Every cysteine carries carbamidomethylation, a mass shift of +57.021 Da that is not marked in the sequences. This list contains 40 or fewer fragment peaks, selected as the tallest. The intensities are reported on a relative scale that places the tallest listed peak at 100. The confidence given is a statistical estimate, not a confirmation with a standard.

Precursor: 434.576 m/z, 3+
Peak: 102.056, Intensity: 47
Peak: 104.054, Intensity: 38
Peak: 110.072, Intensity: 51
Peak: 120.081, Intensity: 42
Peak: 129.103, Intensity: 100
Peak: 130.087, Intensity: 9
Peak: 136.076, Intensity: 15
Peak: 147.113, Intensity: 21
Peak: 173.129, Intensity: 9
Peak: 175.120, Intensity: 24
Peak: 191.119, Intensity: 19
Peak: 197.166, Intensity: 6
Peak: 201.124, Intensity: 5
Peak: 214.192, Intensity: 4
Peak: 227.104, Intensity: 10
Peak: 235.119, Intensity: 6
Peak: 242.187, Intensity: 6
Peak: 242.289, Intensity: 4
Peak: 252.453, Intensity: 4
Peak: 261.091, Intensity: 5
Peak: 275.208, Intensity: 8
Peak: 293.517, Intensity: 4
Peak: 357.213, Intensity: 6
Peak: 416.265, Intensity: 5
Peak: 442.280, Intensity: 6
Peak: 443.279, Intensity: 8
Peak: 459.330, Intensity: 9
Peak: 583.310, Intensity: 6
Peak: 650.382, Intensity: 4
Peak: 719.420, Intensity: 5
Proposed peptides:
1) KLDPEMEALKK | high
Modified residues: none; Calculated monoisotopic mass: 1300.7061 Da; Bond coverage: 6 of 10; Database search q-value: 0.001; From protein: Ubiquitin-like domain-containing protein (SMACR_08350, A0A8S8ZIZ5); Taxon: Sordaria macrospora; Neutral mass: 1300.706 Da; Residues the ladder does not order: K1-L2, P4-E5, M6-E7, A8-L9
Peak identities: y_1 = 147.11, y_2 = 275.21, y_4 = 459.33, y_6 = 719.42, b_2 = 242.19, b_3 = 357.21, b_5 = 583.31, y_1-H2O = 129.10, y_1-NH3 = 130.09, a_2 = 214.19, immonium E = 102.06, immonium M = 104.05

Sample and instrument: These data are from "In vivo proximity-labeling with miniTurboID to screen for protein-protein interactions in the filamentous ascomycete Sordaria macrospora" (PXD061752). The biological source of the sample is Sordaria macrospora. enzyme=trypsin. Source instrument: Q Exactive HF. Processing: isotope clusters collapsed and converted to charge 1; other peaks left as measured.